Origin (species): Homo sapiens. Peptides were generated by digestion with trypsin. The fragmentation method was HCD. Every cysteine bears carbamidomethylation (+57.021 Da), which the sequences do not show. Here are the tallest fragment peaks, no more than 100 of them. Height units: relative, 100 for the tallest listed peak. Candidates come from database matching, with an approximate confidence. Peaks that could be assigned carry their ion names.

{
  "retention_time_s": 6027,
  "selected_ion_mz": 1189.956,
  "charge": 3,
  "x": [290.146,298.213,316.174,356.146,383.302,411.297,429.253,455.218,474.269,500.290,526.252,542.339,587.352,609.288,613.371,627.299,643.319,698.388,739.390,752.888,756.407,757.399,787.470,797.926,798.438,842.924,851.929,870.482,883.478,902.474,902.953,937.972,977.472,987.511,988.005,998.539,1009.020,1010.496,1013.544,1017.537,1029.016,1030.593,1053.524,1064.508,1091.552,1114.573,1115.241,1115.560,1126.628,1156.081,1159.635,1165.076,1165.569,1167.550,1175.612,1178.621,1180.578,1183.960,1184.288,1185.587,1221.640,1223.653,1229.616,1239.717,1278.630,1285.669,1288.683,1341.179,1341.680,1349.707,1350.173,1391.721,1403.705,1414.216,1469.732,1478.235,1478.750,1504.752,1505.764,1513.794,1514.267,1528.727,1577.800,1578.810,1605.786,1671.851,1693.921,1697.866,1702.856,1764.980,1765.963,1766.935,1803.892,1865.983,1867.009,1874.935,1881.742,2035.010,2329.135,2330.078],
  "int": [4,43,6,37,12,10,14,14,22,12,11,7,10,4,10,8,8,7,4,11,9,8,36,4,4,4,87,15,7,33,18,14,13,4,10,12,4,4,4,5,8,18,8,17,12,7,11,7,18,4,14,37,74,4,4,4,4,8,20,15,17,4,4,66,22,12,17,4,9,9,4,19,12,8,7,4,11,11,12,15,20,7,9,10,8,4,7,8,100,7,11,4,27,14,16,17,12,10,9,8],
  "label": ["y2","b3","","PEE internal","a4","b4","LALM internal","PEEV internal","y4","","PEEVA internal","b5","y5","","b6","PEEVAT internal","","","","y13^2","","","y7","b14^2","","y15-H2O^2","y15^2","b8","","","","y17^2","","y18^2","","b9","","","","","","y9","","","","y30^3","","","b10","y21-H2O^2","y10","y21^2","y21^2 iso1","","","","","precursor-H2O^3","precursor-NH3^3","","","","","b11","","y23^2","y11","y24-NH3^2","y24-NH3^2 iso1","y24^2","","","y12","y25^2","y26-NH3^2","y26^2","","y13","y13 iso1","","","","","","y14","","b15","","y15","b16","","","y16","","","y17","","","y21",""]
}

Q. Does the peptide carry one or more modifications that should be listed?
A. Modifications to report: none.

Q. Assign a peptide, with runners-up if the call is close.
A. LLALMAQEQKLPEEVATPTTDEEKDSLIAIDR
Chance of being right: 99%